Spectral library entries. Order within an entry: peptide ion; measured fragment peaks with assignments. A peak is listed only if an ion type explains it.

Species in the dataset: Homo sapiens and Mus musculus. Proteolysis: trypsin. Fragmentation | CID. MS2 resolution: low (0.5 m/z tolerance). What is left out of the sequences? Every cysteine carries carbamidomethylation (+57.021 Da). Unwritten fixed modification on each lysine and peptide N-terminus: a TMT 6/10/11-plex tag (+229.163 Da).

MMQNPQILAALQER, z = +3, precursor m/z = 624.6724
304.2	14	y(2)
401.0	4	y(7)²⁺
432.2	28	y(3)
433.1	7	y(3) M+1
536.9	100	b(7)²⁺
545.2	26	y(4)
546.4	9	y(4) M+1
570.0	23	y(10)²⁺
593.2	32	b(8)²⁺
616.2	29	y(5)
617.3	10	y(5) M+1
628.9	12	b(9)²⁺
664.6	87	b(10)²⁺
687.3	32	y(6)
720.8	20	b(11)²⁺
734.3	20	b(4)
735.4	7	b(4) M+1
800.4	23	y(7)
913.5	5	y(8)
959.3	5	b(6)
Confidence in the match: 99%

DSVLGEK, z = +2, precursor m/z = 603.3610
345.1	64	b(1)
376.1	68	y(1)
404.0	14	a(2)
432.1	26	b(2)
503.3	27	a(3)
505.4	16	y(2)
513.4	14	b(3)-H2O
531.2	71	b(3)
562.5	97	y(3)
594.3	76	precursor-H2O²⁺
616.3	10	a(4)
644.2	58	b(4)
645.4	13	b(4) M+1
675.3	100	y(4)
676.5	16	y(4) M+1
701.4	27	b(5)
774.5	31	y(5)
775.7	12	y(5) M+1
830.4	49	b(6)
861.4	69	y(6)
862.3	15	y(6) M+1
Confidence in the match: 99%

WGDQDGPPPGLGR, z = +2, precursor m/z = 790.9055
416.2	3	b(1)
588.2	31	b(3)
589.4	5	b(3) M+1
693.5	8	y(7)
716.5	5	b(4)
733.5	3	y(8)-NH3
750.4	92	y(8)
751.6	17	y(8) M+1
782.0	17	precursor-H2O²⁺
831.7	100	b(5)
888.5	3	b(6)
985.3	3	b(7)
993.4	15	y(10)
994.4	2	y(10) M+1
1165.5	3	y(12)
Confidence in the match: 99%